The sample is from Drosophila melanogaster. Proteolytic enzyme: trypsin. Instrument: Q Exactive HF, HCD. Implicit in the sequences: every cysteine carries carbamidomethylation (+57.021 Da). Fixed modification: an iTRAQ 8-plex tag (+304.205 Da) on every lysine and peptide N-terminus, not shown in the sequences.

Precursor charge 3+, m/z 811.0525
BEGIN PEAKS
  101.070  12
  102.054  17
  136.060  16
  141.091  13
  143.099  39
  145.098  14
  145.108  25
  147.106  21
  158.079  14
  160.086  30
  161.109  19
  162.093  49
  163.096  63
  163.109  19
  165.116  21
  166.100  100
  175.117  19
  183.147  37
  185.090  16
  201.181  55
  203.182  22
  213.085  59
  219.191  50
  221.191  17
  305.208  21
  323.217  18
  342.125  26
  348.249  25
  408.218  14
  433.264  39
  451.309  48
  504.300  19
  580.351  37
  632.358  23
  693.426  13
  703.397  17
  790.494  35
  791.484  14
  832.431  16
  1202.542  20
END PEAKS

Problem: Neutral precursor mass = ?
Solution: Taking the proton mass 1.00728 off the m/z and then multiplying by 3 gives 2430.136 Da.

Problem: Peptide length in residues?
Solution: 16 residues.

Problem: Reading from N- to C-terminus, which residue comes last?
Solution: Lysine, i.e. K.

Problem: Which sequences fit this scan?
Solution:
- QAQAEGS[+79.9663]DEPDEPIEK (99%)

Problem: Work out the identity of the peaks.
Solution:
101.070: immonium Q
102.054: immonium E
305.208: tag ion
342.125: internal-DEP
433.264: b1
451.309: y1
504.300: b2
580.351: y2
632.358: b3
693.426: y3
703.397: b4
790.494: y4
832.431: b5
1202.542: b9-H3PO4